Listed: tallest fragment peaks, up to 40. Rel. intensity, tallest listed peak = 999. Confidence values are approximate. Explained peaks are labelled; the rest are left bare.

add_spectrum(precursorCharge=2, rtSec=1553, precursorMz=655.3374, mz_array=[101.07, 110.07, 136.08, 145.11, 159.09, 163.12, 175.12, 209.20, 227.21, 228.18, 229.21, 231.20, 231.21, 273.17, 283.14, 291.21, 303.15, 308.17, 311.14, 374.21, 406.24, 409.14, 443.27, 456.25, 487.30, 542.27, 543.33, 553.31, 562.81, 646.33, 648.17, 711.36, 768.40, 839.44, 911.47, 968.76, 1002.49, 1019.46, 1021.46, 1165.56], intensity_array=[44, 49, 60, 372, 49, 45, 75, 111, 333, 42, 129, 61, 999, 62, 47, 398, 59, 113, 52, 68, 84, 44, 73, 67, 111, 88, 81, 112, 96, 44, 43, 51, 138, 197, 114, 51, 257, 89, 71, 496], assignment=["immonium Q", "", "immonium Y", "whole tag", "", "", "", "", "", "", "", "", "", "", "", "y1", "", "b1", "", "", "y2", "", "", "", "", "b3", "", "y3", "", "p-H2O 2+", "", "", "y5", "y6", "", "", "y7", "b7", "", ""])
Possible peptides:
* [iTRAQ4plex]-YYASQFDK[iTRAQ4plex] (prob. 99%)
Chemical formula: C56[13C]6H88N12[15N]2O17
Error: +0.7 ppm
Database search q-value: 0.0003

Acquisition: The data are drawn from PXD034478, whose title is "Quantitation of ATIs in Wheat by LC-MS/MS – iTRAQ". Organisms in this study: Triticum aestivum and Triticum turgidum subsp. durum. Amylase/trypsin inhibitors (ATIs) were silenced in common wheat (Bobwhite, by RNAi) and durum wheat (Svevo, by CRISPR-Cas9 editing), and controls and silenced lines were compared by several LC-MS/MS quantitation approaches. In this iTRAQ dataset each durum or common wheat repetition combined the control cultivar (two channels) and one silenced line (two channels) in a 4-plex, fractionated into 12 high-pH fractions. Flour extracted with 50% 1-propanol/Tris/DTT (total extractable protein), acetone precipitation, trypsin digestion, iTRAQ 4-plex labelling, high-pH RP fractionation into 12 fractions, nanoLC on PepMap C18 with Q Exactive HF DDA. Sample details: material: wholemeal flour (grain); extract: total extractable protein (50% 1-propanol, Tris-HCl, DTT), tryptic peptides; itraq mix: control cultivar (114, 116) and ATI-silenced line (115, 117). Proteins were proteolysed with trypsin. The peptides were measured on Q Exactive HF.